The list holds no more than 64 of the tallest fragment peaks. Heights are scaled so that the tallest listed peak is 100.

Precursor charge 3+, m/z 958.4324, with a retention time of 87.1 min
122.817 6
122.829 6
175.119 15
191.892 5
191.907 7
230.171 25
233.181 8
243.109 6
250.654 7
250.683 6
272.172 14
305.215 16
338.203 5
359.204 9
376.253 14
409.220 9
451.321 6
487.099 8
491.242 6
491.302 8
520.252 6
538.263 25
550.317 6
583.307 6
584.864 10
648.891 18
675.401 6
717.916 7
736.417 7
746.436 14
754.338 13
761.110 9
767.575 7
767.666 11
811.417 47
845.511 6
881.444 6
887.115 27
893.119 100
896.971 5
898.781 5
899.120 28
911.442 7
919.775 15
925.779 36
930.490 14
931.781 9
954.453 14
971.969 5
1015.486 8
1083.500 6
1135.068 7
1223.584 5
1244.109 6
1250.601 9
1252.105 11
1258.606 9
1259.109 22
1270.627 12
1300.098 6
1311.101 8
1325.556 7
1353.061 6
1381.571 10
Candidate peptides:
* [TMTpro]-ASSVSK[TMTpro]QS[Phospho]S[Phospho]C[Carbamidomethyl]ESITDEFSR	99%
Formula: C100[13C]14H189N27[15N]4O48P2S; Monoisotopic mass: 2872.2848 Da; Bond coverage: 11 of 18; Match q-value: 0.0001; Protein match: A-kinase anchor protein SPHKAP (Sphkap, Q6NSW3); Residues: 1098-1116; Neutral mass: 2872.275 Da
Fragment annotation:
* 925.78 = precursor-H3PO4³⁺
* 538.26 = y4
* 648.89 = b7²⁺
* 305.22 = whole tag
* 175.12 = y1
* 376.25 = b1
* 954.45 = y8
* 754.34 = y6
* 584.86 = b6²⁺
* 409.22 = y3
* 736.42 = b5
* 911.44 = b11-H3PO4²⁺
* 550.32 = b3
* 520.25 = y4-H2O
* 1083.50 = y9

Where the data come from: The sample is from Mus musculus. Experimental condition: material: whole brain; time: postnatal day 21; extract: phosphopeptide immunoaffinity enrichment. Digestion of the proteins employed trypsin. Instrument: Orbitrap Fusion (fragmentation by HCD).